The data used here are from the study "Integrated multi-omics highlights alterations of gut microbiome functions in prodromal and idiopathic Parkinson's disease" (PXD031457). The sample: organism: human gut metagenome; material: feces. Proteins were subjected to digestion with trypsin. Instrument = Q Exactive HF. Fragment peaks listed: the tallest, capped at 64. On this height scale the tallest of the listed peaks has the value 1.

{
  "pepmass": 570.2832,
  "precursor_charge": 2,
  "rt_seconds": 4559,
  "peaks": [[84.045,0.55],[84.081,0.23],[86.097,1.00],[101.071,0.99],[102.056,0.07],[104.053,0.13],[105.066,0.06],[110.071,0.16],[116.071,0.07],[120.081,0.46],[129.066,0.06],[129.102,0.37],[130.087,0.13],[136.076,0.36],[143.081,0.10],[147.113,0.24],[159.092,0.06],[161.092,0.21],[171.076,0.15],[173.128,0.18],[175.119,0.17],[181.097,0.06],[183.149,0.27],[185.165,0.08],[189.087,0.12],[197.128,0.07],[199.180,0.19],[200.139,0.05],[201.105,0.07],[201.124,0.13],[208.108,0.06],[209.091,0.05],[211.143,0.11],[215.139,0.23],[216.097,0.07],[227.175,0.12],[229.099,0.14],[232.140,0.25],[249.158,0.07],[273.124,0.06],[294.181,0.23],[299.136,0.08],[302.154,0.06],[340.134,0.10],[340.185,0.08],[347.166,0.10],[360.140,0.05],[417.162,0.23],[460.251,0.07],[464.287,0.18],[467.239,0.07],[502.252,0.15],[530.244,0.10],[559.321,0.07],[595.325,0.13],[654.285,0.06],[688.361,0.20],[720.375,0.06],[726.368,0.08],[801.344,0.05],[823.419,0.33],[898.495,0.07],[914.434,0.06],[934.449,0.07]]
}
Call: TSQPMMGIFK
Estimated probability: 99%
PTMs: none | Theoretical neutral mass: 1138.5515 Da | Precursor mass error: +0.3 ppm | Measured neutral mass: 1138.552 Da
Peak assignments: y1 at 147.113, y2 at 294.181, y4 at 464.287, y5 at 595.325, y6 at 726.368, y7 at 823.419, b2 at 189.087, y1-18 at 129.102, y1-17 at 130.087, y8-17 at 934.449, b2-18 at 171.076, b3-18 at 299.136, a2 at 161.092, internal MGI at 302.154, internal PMM at 360.140, internal PMMG at 417.162, internal PMMGI at 530.244, imm. Q-17 at 84.045, imm. K-17 at 84.081, imm. L/I at 86.097, imm. Q at 101.071, imm. M at 104.053, imm. F at 120.081